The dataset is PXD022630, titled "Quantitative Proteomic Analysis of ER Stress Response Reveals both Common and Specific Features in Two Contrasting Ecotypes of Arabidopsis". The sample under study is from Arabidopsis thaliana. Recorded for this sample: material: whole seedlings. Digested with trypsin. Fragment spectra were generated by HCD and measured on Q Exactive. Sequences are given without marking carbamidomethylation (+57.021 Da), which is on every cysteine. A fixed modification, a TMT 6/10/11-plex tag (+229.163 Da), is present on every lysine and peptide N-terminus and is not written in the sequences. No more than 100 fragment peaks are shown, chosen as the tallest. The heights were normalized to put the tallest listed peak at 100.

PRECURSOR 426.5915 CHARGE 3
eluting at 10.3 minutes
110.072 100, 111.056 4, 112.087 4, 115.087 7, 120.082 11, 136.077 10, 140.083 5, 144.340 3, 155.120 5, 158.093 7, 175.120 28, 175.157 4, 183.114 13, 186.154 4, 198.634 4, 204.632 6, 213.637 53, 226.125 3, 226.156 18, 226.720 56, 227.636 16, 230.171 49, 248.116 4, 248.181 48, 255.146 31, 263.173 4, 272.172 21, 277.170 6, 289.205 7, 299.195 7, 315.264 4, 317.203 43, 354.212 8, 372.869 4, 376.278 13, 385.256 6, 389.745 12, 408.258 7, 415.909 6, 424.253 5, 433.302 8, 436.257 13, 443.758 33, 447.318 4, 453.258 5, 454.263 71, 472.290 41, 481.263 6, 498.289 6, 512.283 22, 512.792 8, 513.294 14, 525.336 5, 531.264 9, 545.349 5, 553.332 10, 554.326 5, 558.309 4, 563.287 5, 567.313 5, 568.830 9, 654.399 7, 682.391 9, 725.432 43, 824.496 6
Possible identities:
1. SHVDHPK (0.95)
Calculated mass: 1276.7294 Da
Neutral mass: 1276.753 Da
Order not shown by the fragments: D4-P6
Fragment assignments:
- Imm-H, 110.072
- b2(2+), 227.636
- whole tag, 230.171
- b3(2+), 277.170
- a1, 289.205
- b1, 317.203
- y4-H2O(2+), 354.212
- y1, 376.278
- b2-H2O, 436.257
- b2, 454.263
- a3, 525.336
- b3, 553.332
- b3+i, 554.326
- y4, 725.432
- y5, 824.496